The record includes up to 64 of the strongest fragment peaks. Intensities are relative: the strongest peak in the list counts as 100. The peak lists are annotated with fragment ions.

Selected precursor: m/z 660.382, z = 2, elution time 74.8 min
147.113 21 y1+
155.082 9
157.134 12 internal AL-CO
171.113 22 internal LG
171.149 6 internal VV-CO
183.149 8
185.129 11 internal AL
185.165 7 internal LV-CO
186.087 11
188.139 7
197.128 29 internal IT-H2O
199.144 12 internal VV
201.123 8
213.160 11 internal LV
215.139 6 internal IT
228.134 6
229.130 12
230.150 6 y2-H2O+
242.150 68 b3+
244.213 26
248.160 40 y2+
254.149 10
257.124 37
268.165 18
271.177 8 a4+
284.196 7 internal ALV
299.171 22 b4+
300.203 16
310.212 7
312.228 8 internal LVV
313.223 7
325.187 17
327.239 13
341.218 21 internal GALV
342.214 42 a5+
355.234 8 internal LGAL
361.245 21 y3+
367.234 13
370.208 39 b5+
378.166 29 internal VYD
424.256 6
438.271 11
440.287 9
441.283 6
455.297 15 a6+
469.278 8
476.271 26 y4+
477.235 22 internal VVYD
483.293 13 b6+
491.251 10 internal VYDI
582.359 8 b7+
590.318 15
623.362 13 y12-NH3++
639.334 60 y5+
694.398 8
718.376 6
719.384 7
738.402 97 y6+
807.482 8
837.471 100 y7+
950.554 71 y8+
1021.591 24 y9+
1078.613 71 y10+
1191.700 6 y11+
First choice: GALGALVVYDITK (confident)
Modified residues: none
Formula: C61H102N14O18
Calculated mass: 1318.7497 Da
Explained intensity: 76%
Cleavages seen: 11 of 12
From protein: Small GTPase Rab11B (EHI_107250, A0A8U0WPZ4)
Order not fixed by the main ion series: G1-A2

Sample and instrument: Source species: Entamoeba histolytica HM-1:IMSS. Conditions of this sample: strain: HM-1:IMSS; material: trophozoites; genotype: empty vector (pEhEx-HA mock); treatment: DSP crosslinking; medium: BIS medium; extract: anti-HA co-immunoprecipitation eluate. For digestion, trypsin was used. Recorded on Orbitrap Fusion Lumos.